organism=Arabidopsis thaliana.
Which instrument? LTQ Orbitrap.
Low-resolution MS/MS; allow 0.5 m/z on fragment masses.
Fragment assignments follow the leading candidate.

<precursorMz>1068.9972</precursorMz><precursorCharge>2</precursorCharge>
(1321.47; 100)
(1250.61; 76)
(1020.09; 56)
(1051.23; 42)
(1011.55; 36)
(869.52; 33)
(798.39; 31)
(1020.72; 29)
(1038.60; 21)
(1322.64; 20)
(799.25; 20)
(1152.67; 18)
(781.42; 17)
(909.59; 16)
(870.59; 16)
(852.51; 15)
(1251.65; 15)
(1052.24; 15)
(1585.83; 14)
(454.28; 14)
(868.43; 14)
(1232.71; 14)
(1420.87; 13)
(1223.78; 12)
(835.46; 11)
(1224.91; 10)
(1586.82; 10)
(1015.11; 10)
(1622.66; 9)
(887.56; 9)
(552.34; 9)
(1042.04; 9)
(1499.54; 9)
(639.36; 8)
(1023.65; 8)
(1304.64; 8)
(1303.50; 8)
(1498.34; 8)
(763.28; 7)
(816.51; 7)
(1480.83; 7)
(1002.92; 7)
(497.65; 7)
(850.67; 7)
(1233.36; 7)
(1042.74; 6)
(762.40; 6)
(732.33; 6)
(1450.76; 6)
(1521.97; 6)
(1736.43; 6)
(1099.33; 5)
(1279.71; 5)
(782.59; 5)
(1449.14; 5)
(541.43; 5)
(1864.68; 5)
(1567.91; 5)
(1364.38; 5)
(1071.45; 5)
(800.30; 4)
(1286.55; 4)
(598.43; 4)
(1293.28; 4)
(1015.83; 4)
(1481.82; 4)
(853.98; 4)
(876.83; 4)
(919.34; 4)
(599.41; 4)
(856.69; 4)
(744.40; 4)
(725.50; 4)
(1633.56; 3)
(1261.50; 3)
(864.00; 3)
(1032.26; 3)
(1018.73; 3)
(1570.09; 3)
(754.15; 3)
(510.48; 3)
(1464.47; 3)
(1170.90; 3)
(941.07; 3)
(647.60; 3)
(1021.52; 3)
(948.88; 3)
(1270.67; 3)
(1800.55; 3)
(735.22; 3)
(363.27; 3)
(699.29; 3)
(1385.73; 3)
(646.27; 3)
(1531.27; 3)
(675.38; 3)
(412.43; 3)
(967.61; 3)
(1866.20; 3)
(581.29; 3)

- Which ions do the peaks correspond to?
  1321.47 y12, 1250.61 y11, 1020.09 p-H3PO4++, 798.39 b8-H2O, 1038.60 y9, 1322.64 y12 isotope, 799.25 b8-H2O isotope, 1152.67 y11-H3PO4, 1585.83 b16, 454.28 y4-H3PO4, 868.43 y7, 1232.71 y11-H2O, 1420.87 y13, 1223.78 y12-H3PO4, 1224.91 y12-H3PO4 isotope, 1586.82 b16 isotope, 1622.66 y15, 887.56 b9, 552.34 y4, 639.36 y5, 1304.64 y12-NH3, 816.51 b8, 1480.83 b15-H2O, 541.43 y5-H3PO4, 1567.91 b16-H2O, 598.43 b6-H2O, 699.29 b7-H2O

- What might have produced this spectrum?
    NGTQNTTVAPDGLTQSPS[+79.9663]LR | very likely, 95%